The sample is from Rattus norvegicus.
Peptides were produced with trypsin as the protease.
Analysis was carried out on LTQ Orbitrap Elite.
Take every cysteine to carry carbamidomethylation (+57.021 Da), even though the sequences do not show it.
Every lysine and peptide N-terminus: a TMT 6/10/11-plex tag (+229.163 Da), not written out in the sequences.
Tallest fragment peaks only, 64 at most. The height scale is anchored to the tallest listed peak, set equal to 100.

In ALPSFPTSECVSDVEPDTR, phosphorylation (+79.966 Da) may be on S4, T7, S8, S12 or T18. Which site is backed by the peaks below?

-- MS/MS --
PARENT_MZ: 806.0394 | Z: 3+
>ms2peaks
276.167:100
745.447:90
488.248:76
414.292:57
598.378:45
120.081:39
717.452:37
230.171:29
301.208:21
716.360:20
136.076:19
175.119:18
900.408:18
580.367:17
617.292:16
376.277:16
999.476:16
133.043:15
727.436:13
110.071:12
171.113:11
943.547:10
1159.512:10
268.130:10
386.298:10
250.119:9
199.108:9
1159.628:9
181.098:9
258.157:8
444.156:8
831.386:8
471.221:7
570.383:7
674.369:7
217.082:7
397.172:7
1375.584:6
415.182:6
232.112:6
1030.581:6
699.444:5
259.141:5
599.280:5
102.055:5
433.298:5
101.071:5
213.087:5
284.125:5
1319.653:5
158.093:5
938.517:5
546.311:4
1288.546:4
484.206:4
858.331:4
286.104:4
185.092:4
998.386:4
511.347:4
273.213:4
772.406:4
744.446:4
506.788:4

b8 at 1030.581, b9 at 1159.628 and b10 at 1319.653 can be matched with the modification on S12, but not with it on S8. ion(s): b7 at 943.547, b8 at 1030.581 and b9 at 1159.628 | fits: S12 | does not fit: T7. Judged by y2 at 276.167, y4 at 488.248 and y6 at 716.360, the fit is to S12 and not to T18. The modification is placed on S12, which gives ALPSFPTSECVS[+79.9663]DVEPDTR.

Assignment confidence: 0.99
Peak annotations: 175.119 [y1] | 276.167 [y2] | 488.248 [y4] | 617.292 [y5] | 716.360 [y6] | 831.386 [y7] | 998.386 [y8] | 301.208 [b1] | 414.292 [b2] | 511.347 [b3] | 598.378 [b4] | 745.447 [b5] | 943.547 [b7] | 1030.581 [b8] | 1159.628 [b9] | 1319.653 [b10] | 158.093 [y1-NH3] | 258.157 [y2-H2O] | 259.141 [y2-NH3] | 471.221 [y4-NH3] | 599.280 [y5-H2O] | 900.408 [y8-H3PO4] | 999.476 [y9-H3PO4] | 1159.512 [y10-H3PO4] | 1288.546 [y11-H3PO4] | 1375.584 [y12-H3PO4] | 580.367 [b4-H2O] | 727.436 [b5-H2O] | 273.213 [a1] | 386.298 [a2] | 570.383 [a4] | 717.452 [a5] | 171.113 [int. PT-CO] | 181.098 [int. PT-H2O] | 185.092 [int. PS] | 199.108 [int. PT] | 213.087 [int. PD] | 217.082 [int. SE] | 415.182 [int. PTSE] | 102.055 [immonium E] | 120.081 [immonium F] | 133.043 [immonium C(cam)] | 230.171 [whole tag]